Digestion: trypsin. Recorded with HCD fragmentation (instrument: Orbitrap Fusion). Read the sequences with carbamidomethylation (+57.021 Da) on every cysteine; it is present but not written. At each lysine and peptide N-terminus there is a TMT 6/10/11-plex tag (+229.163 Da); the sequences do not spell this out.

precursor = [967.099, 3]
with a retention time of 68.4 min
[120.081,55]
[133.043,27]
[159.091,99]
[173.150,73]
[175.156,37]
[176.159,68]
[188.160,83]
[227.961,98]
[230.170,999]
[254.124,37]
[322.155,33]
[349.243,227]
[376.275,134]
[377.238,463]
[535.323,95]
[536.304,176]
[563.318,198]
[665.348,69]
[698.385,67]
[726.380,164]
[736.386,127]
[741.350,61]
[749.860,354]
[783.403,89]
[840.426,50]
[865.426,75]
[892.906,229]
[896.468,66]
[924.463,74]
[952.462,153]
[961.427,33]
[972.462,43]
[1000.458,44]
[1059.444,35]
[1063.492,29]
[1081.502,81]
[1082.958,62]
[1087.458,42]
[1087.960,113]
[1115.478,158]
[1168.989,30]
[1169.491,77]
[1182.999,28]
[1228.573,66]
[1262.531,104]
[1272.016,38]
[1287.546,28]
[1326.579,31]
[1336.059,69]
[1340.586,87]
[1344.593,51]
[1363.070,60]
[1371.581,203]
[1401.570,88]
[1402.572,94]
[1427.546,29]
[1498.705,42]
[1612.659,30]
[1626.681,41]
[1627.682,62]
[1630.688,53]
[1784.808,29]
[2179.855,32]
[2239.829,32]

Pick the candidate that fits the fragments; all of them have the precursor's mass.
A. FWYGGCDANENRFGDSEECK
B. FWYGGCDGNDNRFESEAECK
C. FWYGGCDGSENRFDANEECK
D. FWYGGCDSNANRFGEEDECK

Option B, FWYGGCDGNDNRFESEAECK.

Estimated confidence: 99%
Fragment annotation:
120.081	imm F
133.043	imm C(cam)
159.091	imm W
230.170	tag ion
349.243	a1
376.275	y1
377.238	b1
535.323	a2
536.304	y2
563.318	b2
665.348	y3
698.385	a3
726.380	b3
736.386	y4
741.350	y10-NH3^2
749.860	y10^2
783.403	b4
840.426	b5
865.426	y5
892.906	y13^2
952.462	y6
961.427	precursor-NH3^3
972.462	a6
1000.458	b6
1063.492	y7-H2O
1081.502	y7
1087.458	y17^2
1115.478	b7
1168.989	y18^2
1169.491	y18^2 13C
1228.573	y8
1401.570	b10
1402.572	b10 13C
1498.705	y10
1784.808	y13